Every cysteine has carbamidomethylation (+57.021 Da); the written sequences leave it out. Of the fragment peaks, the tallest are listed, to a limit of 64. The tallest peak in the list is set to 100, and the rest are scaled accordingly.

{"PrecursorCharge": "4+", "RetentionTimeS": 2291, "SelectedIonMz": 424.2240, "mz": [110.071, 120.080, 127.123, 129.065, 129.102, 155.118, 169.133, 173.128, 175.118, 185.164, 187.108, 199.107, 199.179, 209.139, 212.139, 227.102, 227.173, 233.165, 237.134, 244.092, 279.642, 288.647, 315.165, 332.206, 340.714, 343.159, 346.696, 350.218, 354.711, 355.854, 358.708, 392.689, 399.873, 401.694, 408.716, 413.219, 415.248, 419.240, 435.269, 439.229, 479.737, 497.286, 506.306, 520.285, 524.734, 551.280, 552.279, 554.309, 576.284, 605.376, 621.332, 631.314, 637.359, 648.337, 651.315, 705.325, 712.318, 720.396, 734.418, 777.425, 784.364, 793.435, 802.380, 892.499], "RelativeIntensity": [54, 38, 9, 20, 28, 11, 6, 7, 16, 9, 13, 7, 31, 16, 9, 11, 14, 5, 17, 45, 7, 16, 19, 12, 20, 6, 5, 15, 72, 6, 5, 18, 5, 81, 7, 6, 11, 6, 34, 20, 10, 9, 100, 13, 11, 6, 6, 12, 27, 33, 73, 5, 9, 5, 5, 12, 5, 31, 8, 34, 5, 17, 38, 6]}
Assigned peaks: 175.118 y1 +R; 439.229 y3 +TY; 576.284 y4 +H; 288.647 y4++; 705.325 y5 +E; 802.380 y6 +P; 401.694 y6++; 479.737 y8++ +GV; 399.873 y11+++ +GT[-18.0106]V; 237.134 b2 +HV; 350.218 b3 +L; 497.286 b4 +F; 554.309 b5 +G; 793.435 b8 +T[-18.0106]VG; 892.499 b9 +V; 279.642 y4-H2O++; 784.364 y6-H2O; 392.689 y6-H2O++; 332.206 b3-H2O; 209.139 a2; 110.071 imm(H); 120.080 imm(F)
Sequences that fit:
#1 HVLFGT[-18.0106]VGVPEHTYR (prob. 85%)
#2 another sequence or form (prob. 15%)
PTMs: dehydration on T6
Calculated mass: 1692.8736 Da
Error: -4.0 ppm
Intensity explained: 37%
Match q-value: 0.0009
Organism: Homo sapiens
Observed mass: 1692.867 Da
Residues the ladder does not order: H1-V2, T6-V7, T13-Y14

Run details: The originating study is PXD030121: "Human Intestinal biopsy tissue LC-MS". Origin (species): Homo sapiens. Experimental condition: material: colon biopsy tissue; clinical group: severe ulcerative colitis; treatment: none (no infliximab history). Digestion was done with trypsin. MS/MS on Orbitrap Exploris 480, fragmentation by HCD.